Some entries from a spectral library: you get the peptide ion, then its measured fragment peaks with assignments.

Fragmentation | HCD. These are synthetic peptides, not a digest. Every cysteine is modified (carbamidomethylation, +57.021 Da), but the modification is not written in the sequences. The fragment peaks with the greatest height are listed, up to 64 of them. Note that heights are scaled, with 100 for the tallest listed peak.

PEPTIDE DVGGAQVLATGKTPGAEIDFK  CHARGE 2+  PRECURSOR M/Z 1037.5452
129.102; 12 y1-H2O+ | 147.113; 10 y1+ | 187.107; 10 a2+ | 215.103; 6 b2+ | 257.124; 6 GAQ internal | 294.181; 59 y2+ | 314.145; 17 GGAQ internal | 329.146; 13 b4+ |
355.161; 7 PGAE internal | 372.189; 11 a5+ | 396.186; 7 | 400.183; 29 b5+ | 409.208; 24 y3+ | 413.214; 15 | 417.209; 10 | 440.175; 5 |
468.246; 6 PGAEI internal | 510.230; 10 b6-H2O+ | 511.216; 6 b6-NH3+ | 522.291; 15 y4+ | 526.296; 6 | 528.241; 39 b6+ | 582.289; 6 | 583.273; 20 PGAEID internal |
599.314; 10 a7+ | 609.298; 8 b7-H2O+ | 610.286; 7 b7-NH3+ | 627.310; 48 b7+ | 641.326; 8 | 651.333; 9 y5+ | 684.319; 6 | 712.379; 5 b16++ |
722.377; 8 y6+ | 724.391; 6 y14++ | 740.395; 21 b8+ | 773.930; 6 y15++ | 779.398; 6 y7+ | 811.432; 14 b9+ | 829.443; 7 y16-NH3++ | 837.961; 8 y16++ |
858.441; 7 y8-H2O+ | 869.437; 6 | 873.471; 5 y17++ | 876.446; 100 y8+ | 912.483; 7 b10+ | 926.487; 6 | 930.499; 17 y19++ | 959.487; 5 y9-H2O+ |
970.486; 9 | 973.499; 13 | 977.492; 34 y9+ | 980.031; 7 y20++ | 1028.539; 15 prec-H2O++ | 1041.524; 11 | 1105.587; 10 y10+ | 1154.604; 11 |
1162.611; 37 y11+ | 1198.641; 22 b13+ | 1263.660; 41 y12+ | 1334.695; 57 y13+ | 1429.765; 6 y14-H2O+ | 1447.781; 51 y14+ | 1546.852; 13 y15+ | 1780.900; 8 b19+
Estimated confidence: confident